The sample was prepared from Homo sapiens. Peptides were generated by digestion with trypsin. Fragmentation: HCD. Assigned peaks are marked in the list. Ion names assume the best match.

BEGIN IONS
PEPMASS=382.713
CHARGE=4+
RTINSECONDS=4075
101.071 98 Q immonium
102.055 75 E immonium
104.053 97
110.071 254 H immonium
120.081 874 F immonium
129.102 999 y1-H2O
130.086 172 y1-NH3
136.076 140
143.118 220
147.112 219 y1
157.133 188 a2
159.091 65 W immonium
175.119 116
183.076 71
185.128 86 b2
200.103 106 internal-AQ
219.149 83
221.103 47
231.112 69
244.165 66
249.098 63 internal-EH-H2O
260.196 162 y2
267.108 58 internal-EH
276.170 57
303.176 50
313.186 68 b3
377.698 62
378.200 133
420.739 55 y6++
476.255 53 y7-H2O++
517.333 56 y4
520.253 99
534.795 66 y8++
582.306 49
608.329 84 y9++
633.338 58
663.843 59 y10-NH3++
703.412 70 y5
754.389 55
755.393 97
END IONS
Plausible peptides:
1) LAQFVEHWKELK [moderate]
2) LAQFVEHWEKLK [very low]